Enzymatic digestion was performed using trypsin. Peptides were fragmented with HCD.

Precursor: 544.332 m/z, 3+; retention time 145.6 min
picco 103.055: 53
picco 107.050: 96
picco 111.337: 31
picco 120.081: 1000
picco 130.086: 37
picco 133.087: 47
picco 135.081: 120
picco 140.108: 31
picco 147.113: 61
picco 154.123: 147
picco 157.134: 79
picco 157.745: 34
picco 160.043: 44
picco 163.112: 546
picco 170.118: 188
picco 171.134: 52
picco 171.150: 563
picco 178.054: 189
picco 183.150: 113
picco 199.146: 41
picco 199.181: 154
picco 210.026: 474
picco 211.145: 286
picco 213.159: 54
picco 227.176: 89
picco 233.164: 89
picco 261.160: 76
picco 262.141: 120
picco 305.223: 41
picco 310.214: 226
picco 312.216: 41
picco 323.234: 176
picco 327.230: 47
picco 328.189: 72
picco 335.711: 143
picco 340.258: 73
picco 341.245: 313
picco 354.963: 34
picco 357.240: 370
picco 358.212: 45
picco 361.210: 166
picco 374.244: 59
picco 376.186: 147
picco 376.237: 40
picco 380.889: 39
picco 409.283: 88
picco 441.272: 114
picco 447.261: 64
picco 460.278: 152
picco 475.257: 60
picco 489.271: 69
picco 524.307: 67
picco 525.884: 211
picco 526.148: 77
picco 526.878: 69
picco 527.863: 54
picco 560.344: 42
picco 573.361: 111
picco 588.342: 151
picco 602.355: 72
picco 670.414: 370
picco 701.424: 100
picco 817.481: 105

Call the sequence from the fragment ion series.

Precursor m/z 544.332 at 3+ works out to 1629.974 Da neutral mass.

The y ions, taken from the C-terminus, build up from water plus a proton (19.018):
y1 147.113: +128.095 = K
y2 262.141: +115.028 = D
y3 361.210: +99.069 = V
y4 460.278: +99.068 = V
y5 573.361: +113.083 = L/I
y6 670.414: +97.053 = P
y7 817.481: +147.067 = F
How far from the last y ion to MH+? 813.50 = an unassigned stretch

Reading the b ions from the N-terminus, with a proton (1.007) as the start:
b2 227.176: +226.169 = perhaps L/I + L/I
b3 374.244: +147.068 = F
b5 602.355: +228.111 = a gap that may be D + L/I, or E + V, or M + P (this step gives no order)
b6 701.424: +99.069 = V

The complement of y 817.481 lies 113.08 from b 701.424: L/I

Partial sequence: {226.169}F{228.111}VLFPLVVDK. Each L may be isoleucine.

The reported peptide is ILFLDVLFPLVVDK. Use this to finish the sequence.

226.169 Da is IL, whose residues add up to 226.168.
228.111 Da is LD, whose residues add up to 228.111.
The whole peptide comes to 1629.975 Da, against 1629.974 measured.

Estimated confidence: 99%
Annotation: y1 at 147.11; y2 at 262.14; y3 at 361.21; y4 at 460.28; y5 at 573.36; y6 at 670.41; y6^2+ at 335.71; y7 at 817.48; b2 at 227.18; b3 at 374.24; b5 at 602.36; b6 at 701.42; y1-NH3 at 130.09; a2 at 199.18; internal PLV at 310.21; internal LDV at 328.19; internal LFP at 358.21; internal FLD at 376.19; internal PLVV at 409.28; internal LDVL at 441.27; internal FLDV at 475.26; internal LFLD at 489.27; internal PLVVD at 524.31; F immonium at 120.08